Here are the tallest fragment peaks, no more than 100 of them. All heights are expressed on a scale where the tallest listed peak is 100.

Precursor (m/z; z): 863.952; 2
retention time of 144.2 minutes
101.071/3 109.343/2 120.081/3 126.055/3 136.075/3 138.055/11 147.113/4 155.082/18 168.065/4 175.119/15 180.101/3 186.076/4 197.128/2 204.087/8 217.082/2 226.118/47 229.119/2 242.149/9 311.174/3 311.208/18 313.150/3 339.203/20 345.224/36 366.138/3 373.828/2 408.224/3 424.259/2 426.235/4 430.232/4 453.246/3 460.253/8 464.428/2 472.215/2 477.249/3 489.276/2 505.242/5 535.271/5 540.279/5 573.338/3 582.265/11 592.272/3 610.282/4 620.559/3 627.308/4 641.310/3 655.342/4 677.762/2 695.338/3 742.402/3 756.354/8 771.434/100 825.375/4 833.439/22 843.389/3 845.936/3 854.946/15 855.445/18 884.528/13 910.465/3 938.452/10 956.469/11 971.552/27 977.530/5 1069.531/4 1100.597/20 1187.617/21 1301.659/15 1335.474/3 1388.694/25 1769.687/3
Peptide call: PGALSNSESIPTIDGLR
ID confidence: very high, 99%
Mods: none
Elemental formula: C73H123N21O27
Monoisotopic mass: 1725.8897 Da
Explained intensity: 75%
Species: Homo sapiens
Measured neutral mass: 1725.889 Da
Peak labels: y7 (771.434), b3 (226.118), y3 (345.224), y9 (971.552), y13 (1388.694), y11 (1187.617), y10 (1100.597), b4 (339.203), b2 (155.082), p-NH3++ (855.445), a4 (311.208), p-H2O++ (854.946), y12 (1301.659), y1 (175.119), y8 (884.528), b10 (956.469), b10-H2O (938.452), internal GAL (242.149), b8 (756.354), y4 (460.253), b6 (540.279), b9-H2O (825.375), b5 (426.235), b7 (627.308), b7-NH3 (610.282), b9 (843.389), y5 (573.338), y14-H2O++ (742.402), b5-H2O (408.224), internal ID (229.119), internal SE (217.082)

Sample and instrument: The material is from Homo sapiens. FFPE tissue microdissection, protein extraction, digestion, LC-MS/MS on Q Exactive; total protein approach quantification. Sample conditions: material: colorectal tissue, microdissected cells (FFPE); clinical group: normal mucosa. Proteolytic enzyme: trypsin. Peptides were fragmented with HCD.